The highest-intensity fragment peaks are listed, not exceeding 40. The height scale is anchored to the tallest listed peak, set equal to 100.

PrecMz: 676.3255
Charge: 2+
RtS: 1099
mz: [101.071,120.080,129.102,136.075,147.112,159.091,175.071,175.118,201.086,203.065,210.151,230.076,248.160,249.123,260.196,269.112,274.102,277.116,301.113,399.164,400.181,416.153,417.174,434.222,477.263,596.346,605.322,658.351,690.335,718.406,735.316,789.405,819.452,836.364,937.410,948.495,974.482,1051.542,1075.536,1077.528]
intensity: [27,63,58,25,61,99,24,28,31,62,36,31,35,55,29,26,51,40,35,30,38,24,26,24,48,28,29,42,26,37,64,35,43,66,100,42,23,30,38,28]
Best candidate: FETGQVQNAETK
Confidence: high, 99%
Modified residues: none
Elemental formula: C57H90N16O22
Theoretical neutral mass: 1350.6416 Da
Mass error: -3.8 ppm
Share of listed intensity explained: 30%
Backbone bonds with an ion: 6 of 11
Precursor neutral mass: 1350.636 Da
What each peak is: imm(Q) = 101.071, imm(F) = 120.080, y1-H2O = 129.102, y1 = 147.112, y2 = 248.160, a2 = 249.123, b2 = 277.116, b4-H2O = 417.174, y6 = 690.335, y7 = 789.405, y9 = 974.482, y10 = 1075.536

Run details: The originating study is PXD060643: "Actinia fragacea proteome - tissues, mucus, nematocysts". Origin (species): Actinia fragacea. Sample details: extract: SDT buffer protein extract, trypsin digest. Proteins were subjected to digestion with trypsin. The instrument was Q Exactive HF.